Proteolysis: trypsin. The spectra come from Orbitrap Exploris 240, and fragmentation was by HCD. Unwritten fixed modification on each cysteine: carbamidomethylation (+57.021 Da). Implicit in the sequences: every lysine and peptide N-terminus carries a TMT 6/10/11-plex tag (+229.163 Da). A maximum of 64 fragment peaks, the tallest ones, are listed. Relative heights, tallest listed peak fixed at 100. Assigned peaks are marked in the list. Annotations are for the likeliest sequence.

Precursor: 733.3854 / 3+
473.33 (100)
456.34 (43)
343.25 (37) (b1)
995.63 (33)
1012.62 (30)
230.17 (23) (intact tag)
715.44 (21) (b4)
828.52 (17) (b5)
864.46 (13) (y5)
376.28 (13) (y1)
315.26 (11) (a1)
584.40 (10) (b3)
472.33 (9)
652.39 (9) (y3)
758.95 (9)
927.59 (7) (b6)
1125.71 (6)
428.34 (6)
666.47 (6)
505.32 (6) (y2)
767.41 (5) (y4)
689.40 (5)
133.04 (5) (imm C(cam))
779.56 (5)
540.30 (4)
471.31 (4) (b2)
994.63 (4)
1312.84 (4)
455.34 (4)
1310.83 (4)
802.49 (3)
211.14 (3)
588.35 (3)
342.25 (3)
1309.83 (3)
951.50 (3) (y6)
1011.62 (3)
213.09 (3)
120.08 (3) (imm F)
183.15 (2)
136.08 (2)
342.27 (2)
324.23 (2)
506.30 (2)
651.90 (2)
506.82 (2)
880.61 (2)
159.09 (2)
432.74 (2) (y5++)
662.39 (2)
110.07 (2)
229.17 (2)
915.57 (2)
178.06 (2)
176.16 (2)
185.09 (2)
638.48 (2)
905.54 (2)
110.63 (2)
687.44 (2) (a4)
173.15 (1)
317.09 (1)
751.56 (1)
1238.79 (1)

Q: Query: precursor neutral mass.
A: 2197.134 Da; that is (m/z − 1.00728) times 3.

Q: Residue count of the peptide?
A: 14 residues long.

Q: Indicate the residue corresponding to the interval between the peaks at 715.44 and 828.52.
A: The gap comes to 113.08. The residue that fits is leucine or isoleucine (L/I), residue mass 113.08.

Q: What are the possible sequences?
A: IQLMIVCCSPDFEK
Confidence in the match: 99%

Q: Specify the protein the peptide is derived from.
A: Glutathione S-transferase Mu 3 (Gstm3, P19639), residues 109 to 122.

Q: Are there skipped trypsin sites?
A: No missed sites.

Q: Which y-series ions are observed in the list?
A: y1, y2, y3, y4, y5 and y6.